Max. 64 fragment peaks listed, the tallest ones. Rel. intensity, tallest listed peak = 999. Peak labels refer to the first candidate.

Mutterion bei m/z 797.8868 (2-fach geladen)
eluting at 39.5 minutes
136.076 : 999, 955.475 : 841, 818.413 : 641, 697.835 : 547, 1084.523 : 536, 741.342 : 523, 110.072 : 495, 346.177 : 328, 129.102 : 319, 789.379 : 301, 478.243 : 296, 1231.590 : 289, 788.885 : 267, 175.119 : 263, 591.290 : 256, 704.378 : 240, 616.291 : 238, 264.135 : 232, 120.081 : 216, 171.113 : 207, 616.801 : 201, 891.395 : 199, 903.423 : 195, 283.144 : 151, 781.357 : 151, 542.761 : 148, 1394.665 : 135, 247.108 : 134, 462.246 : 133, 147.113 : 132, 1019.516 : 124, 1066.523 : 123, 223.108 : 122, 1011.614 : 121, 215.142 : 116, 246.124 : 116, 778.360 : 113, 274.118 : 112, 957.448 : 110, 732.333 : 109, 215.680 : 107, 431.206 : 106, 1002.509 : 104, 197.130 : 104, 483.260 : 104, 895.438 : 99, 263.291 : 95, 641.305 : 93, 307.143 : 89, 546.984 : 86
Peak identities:
mz,ion
175.119,y1
462.246,y3
591.290,y4
704.378,y5
818.413,y6
955.475,y7
478.243,y7^2
1084.523,y8
542.761,y8^2
1231.590,y9
616.291,y9^2
1394.665,y10
697.835,y10^2
741.342,y11^2
891.395,b7
1066.523,y8-H2O
732.333,y11-H2O^2
346.177,b3-H2O
788.885,precursor-H2O^2
789.379,precursor-NH3^2
110.072,imm H
120.081,imm F
136.076,imm Y
Leading candidate: LSYFEHNLETWR [firm]
Modified residues: none
Calculated monoisotopic mass: 1593.7576 Da
Matched intensity: 69%
Bonds covered: 10 of 11
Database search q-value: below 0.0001
Source protein: Guanine nucleotide-binding protein-like 1 (GNL1, P36915)
Residues: 168-179
Protein's organism: Homo sapiens
Precursor neutral mass: 1593.759 Da

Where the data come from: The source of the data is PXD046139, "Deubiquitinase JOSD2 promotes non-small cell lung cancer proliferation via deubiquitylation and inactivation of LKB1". The sample was prepared from Homo sapiens. Conditions of this sample: material: cell lysate affinity pull-down. Proteins were digested with trypsin. Peptides were fragmented with HCD and the spectra were recorded on Q Exactive Plus.